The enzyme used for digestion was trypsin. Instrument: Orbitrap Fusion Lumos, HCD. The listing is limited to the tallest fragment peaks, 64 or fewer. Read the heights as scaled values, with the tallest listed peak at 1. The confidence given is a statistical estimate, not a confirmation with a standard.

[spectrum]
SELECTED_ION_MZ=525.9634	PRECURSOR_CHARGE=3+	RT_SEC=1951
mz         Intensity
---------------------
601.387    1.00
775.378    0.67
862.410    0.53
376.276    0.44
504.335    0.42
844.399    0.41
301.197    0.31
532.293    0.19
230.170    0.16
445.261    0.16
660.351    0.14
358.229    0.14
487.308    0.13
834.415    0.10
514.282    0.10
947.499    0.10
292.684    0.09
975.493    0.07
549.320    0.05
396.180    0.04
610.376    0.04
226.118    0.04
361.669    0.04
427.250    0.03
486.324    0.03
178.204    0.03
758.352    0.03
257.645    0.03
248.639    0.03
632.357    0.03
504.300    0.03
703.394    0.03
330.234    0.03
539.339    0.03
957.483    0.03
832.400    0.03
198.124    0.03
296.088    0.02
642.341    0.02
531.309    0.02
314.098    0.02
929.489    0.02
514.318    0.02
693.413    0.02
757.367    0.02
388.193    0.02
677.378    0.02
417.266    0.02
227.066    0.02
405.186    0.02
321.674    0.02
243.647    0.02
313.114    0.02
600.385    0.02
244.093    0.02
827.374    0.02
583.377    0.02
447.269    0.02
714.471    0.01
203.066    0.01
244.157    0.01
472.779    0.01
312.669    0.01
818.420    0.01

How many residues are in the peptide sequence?
It has 10 residues.

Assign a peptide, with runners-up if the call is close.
{"[TMT6plex]-QSSQDSLPQK[TMT6plex]": 0.99}

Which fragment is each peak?
mz,ion
198.124,int PQ-CO
203.066,int DS
226.118,int PQ
230.170,intact tag
244.093,int QD
244.157,y2-NH3^2+
292.684,y3-NH3^2+
301.197,y3^2+
330.234,a1
358.229,b1
376.276,y1
417.266,a2
427.250,b2-H2O
445.261,b2
486.324,y2-H2O
487.308,y2-NH3
504.300,a3
504.335,y2
514.282,b3-H2O
532.293,b3
583.377,y3-H2O
601.387,y3
632.357,a4
642.341,b4-H2O
660.351,b4
714.471,y4
757.367,b5-H2O
758.352,b5-NH3
775.378,b5
834.415,a6
844.399,b6-H2O
862.410,b6
947.499,a7
957.483,b7-H2O
975.493,b7